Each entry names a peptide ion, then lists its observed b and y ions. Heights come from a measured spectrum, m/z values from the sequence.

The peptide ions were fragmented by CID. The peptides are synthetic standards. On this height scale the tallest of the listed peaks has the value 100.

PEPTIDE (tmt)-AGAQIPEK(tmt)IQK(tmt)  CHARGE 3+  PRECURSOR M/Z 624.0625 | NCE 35
301.207 / 7 = b1
358.229 / 5 = b2
376.276 / 21 = y1
429.266 / 10 = b3
487.842 / 44 = y4(2+)
504.334 / 18 = y2
552.363 / 9 = y5(2+)
557.324 / 42 = b4
600.889 / 100 = y6(2+)
617.418 / 12 = y3
627.385 / 6 = b8(2+)
657.431 / 21 = y7(2+)
670.409 / 37 = b5
683.927 / 30 = b9(2+)
721.461 / 11 = y8(2+)
747.956 / 25 = b10(2+)
756.979 / 21 = y9(2+)
785.490 / 32 = y10(2+)
896.504 / 14 = b7
1200.772 / 7 = y6
1366.846 / 2 = b9

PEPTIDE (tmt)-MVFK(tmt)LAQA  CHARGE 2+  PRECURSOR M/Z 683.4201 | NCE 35
361.211 / 17 = b1
460.279 / 14 = b2
482.806 / 37 = b4(2+)
539.348 / 60 = b5(2+)
574.867 / 100 = b6(2+)
607.348 / 7 = b3
638.896 / 74 = b7(2+)
759.493 / 9 = y5
906.561 / 23 = y6
964.605 / 3 = b4
1005.629 / 19 = y7
1077.689 / 3 = b5
1148.727 / 6 = b6

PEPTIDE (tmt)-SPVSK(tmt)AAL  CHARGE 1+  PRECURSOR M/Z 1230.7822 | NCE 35
513.323 / 8 = b3
600.355 / 6 = b4
631.434 / 7 = y4
718.466 / 18 = y5
817.534 / 1 = y6
914.587 / 98 = y7
957.613 / 73 = b5
1028.651 / 100 = b6
1099.688 / 99 = b7

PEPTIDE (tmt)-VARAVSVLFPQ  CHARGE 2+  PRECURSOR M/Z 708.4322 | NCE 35
244.129 / 23 = y2
329.239 / 1 = b1
391.198 / 8 = y3
407.261 / 2 = b6(2+)
456.795 / 6 = b7(2+)
513.337 / 30 = b8(2+)
556.377 / 1 = b3
586.871 / 100 = b9(2+)
635.398 / 23 = b10(2+)
690.382 / 2 = y6
726.482 / 4 = b5
813.514 / 2 = b6
912.583 / 11 = b7
1025.667 / 30 = b8
1087.626 / 2 = y10
1172.735 / 75 = b9

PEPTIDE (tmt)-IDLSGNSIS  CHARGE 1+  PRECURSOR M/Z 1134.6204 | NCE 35
343.254 / 5 = b1
458.281 / 47 = b2
571.365 / 21 = b3
658.397 / 23 = b4
715.419 / 17 = b5
792.373 / 3 = y8
829.462 / 50 = b6
916.494 / 89 = b7
1029.578 / 100 = b8

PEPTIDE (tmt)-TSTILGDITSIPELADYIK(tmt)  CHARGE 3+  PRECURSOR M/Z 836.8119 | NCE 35
376.276 / 100 = y1
489.360 / 38 = y2
519.298 / 1 = b3
540.811 / 3 = y7(2+)
589.337 / 47 = y8(2+)
632.382 / 9 = b4
645.879 / 10 = y9(2+)
652.423 / 21 = y3
689.395 / 18 = y10(2+)
739.919 / 8 = y11(2+)
745.466 / 13 = b5
767.450 / 27 = y4
796.461 / 9 = y12(2+)
802.487 / 38 = b6
853.974 / 6 = y13(2+)
882.485 / 1 = y14(2+)
917.514 / 14 = b7
939.027 / 5 = y15(2+)
951.571 / 6 = y6
995.569 / 3 = y16(2+)
1030.598 / 9 = b8
1046.093 / 5 = y17(2+)
1080.614 / 4 = y7
1089.609 / 4 = y18(2+)
1131.646 / 12 = b9
1177.667 / 97 = y8
1218.678 / 6 = b10
1290.751 / 1 = y9
1331.762 / 62 = b11
1428.815 / 4 = b12

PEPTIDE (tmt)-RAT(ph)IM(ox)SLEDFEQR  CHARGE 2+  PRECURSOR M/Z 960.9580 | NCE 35
303.178 / 20 = y2
386.271 / 12 = b1
412.183 / 1 = y6(2+)
432.220 / 4 = y3
457.308 / 7 = b2
468.725 / 1 = y7(2+)
493.241 / 2 = b6(2+)
512.241 / 1 = y8(2+)
549.783 / 1 = b7(2+)
579.289 / 100 = y4
585.758 / 2 = y9(2+)
614.304 / 11 = b8(2+)
638.322 / 5 = b3
642.300 / 8 = y10(2+)
671.817 / 14 = b9(2+)
694.315 / 33 = y5
732.807 / 13 = y11(2+)
745.352 / 4 = b10(2+)
751.406 / 10 = b4
768.326 / 6 = y12(2+)
809.873 / 5 = b11(2+)
823.358 / 15 = y6
873.902 / 17 = b12(2+)
898.442 / 47 = b5
936.442 / 20 = y7
985.474 / 2 = b6
1023.474 / 22 = y8
1098.558 / 4 = b7
1170.510 / 30 = y9
1227.601 / 15 = b8
1283.594 / 31 = y10
1342.628 / 47 = b9
1464.608 / 12 = y11
1489.696 / 2 = b10
1535.645 / 5 = y12
1618.739 / 11 = b11
1746.797 / 9 = b12

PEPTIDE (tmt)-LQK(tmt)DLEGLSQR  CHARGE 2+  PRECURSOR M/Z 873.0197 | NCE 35
343.254 / 4 = b1
390.210 / 3 = y3
471.313 / 4 = b2
503.294 / 2 = y4
528.845 / 2 = b5(2+)
560.315 / 45 = y5
593.366 / 8 = b6(2+)
621.877 / 7 = b7(2+)
637.867 / 5 = y9(2+)
678.419 / 8 = b8(2+)
689.358 / 7 = y6
701.896 / 7 = y10(2+)
721.935 / 6 = b9(2+)
785.964 / 23 = b10(2+)
802.442 / 97 = y7
828.571 / 19 = b3
917.469 / 9 = y8
943.598 / 100 = b4
1056.682 / 7 = b5
1185.724 / 40 = b6
1242.746 / 5 = b7
1274.727 / 6 = y9
1355.830 / 7 = b8
1402.785 / 6 = y10
1442.862 / 2 = b9
1570.921 / 12 = b10

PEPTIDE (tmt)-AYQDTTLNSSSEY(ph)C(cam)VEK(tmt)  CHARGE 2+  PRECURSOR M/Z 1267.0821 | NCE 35
376.276 / 17 = y1
464.271 / 15 = b2
505.318 / 14 = y2
592.329 / 17 = b3
604.387 / 9 = y3
707.356 / 100 = b4
764.417 / 16 = y4
808.404 / 19 = b5
909.452 / 16 = b6
913.908 / 2 = y13(2+)
971.421 / 2 = y14(2+)
1007.447 / 23 = y5
1022.536 / 30 = b7
1035.450 / 1 = y15(2+)
1136.578 / 30 = b8
1223.611 / 26 = b9
1310.643 / 13 = b10
1397.675 / 18 = b11
1511.629 / 15 = y10
1526.717 / 3 = b12
1624.713 / 4 = y11
1725.760 / 3 = y12
1769.747 / 1 = b13
1826.808 / 6 = y13
1941.835 / 2 = y14

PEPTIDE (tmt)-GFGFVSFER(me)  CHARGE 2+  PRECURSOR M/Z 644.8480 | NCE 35
189.135 / 11 = y1
287.192 / 12 = b1
318.177 / 2 = y2
434.260 / 15 = b2
465.246 / 3 = y3
491.282 / 16 = b3
552.278 / 13 = y4
638.350 / 18 = b4
651.346 / 7 = y5
737.418 / 46 = b5
798.414 / 8 = y6
824.450 / 41 = b6
855.436 / 34 = y7
971.519 / 24 = b7
1002.504 / 18 = y8
1100.561 / 100 = b8

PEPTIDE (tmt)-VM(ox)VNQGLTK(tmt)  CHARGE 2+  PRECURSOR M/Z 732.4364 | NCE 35
329.239 / 80 = b1
376.276 / 100 = y1
476.274 / 20 = b2
477.323 / 80 = y2
575.342 / 40 = b3
590.407 / 20 = y3
647.429 / 100 = y4
689.385 / 40 = b4
775.488 / 40 = y5
817.444 / 60 = b5
889.530 / 80 = y6
987.549 / 40 = b7
988.599 / 60 = y7
1088.597 / 60 = b8
1135.634 / 60 = y8

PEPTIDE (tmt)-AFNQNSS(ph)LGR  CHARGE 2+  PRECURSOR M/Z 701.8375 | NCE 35
232.140 / 20 = y2
300.131 / 4 = y5(2+)
301.207 / 34 = b1
345.224 / 100 = y3
357.153 / 2 = y6(2+)
421.182 / 5 = y7(2+)
448.276 / 27 = b2
478.203 / 2 = y8(2+)
512.223 / 9 = y4
551.737 / 8 = y9(2+)
562.319 / 36 = b3
599.255 / 24 = y5
690.377 / 36 = b4
713.298 / 10 = y6
804.420 / 50 = b5
841.356 / 2 = y7
891.452 / 21 = b6
955.399 / 13 = y8
1058.451 / 5 = b7
1102.468 / 23 = y9
1171.535 / 2 = b8
1228.556 / 22 = b9